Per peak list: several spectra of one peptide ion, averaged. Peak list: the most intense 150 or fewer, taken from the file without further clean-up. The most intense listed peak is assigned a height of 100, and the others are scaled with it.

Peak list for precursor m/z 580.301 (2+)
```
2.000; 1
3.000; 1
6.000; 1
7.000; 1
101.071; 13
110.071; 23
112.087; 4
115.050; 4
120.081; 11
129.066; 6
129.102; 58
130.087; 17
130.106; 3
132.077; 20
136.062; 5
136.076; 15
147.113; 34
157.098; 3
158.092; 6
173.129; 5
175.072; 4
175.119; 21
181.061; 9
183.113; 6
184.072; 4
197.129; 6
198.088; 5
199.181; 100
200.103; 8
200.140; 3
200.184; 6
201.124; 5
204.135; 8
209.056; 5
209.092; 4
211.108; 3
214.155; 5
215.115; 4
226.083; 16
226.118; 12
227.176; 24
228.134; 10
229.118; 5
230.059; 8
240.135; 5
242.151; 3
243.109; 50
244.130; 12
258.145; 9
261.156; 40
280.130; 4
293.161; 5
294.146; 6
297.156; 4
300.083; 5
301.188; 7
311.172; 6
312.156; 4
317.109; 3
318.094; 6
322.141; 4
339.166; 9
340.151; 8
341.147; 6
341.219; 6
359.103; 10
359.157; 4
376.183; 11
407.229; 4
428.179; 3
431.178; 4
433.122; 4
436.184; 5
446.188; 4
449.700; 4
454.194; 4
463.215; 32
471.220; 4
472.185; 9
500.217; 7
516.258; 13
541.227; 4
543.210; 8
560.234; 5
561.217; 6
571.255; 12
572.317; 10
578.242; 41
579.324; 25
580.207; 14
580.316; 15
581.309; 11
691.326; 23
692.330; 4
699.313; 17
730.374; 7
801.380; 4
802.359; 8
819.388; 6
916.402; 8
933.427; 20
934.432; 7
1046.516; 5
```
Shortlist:
* IINQIDSDNK (prob. 99%)
PTMs: none | Chemical formula: C48H82N14O19 | Calculated mass: 1158.5881 Da | Matched intensity: 56% | From protein: Outer membrane porin F (ompF, P02931) | Residues the ladder does not order: none
Peak labels: 147.11 [y1+ +K], 261.16 [y2+ +N], 376.18 [y3+ +D], 463.22 [y4+ +S], 578.24 [y5+ +D], 691.33 [y6+ +I], 819.39 [y7+ +Q], 933.43 [y8+ +N], 1046.52 [y9+ +I], 227.18 [b2+ +II], 341.22 [b3+ +N], 129.10 [y1-H2O+], 130.09 [y1-NH3+], 244.13 [y2-NH3+], 359.16 [y3-NH3+], 446.19 [y4-NH3+], 560.23 [y5-H2O+], 561.22 [y5-NH3+], 801.38 [y7-H2O+], 802.36 [y7-NH3+], 916.40 [y8-NH3+], 199.18 [a2+], 200.14 [int(IN-CO)], 201.12 [int(ID-CO)], 214.16 [int(QI-CO)], 215.12 [int(NQ-CO)], 228.13 [int(IN)], 229.12 [int(ID)], 242.15 [int(QI)], 243.11 [int(NQ)], 300.08 [int(DSD-H2O)], 317.11 [int(SDN)], 318.09 [int(DSD)], 431.18 [int(IDSD)], 471.22 [int(NQID)], 101.07 [imm. Q], 130.11 [y1-H2O+ 13C], 200.18 [a2+ 13C], 692.33 [y6+ 13C], 934.43 [y8+ 13C]

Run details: In terms of species, the sample is from Escherichia coli. The spectra were recorded with HCD fragmentation.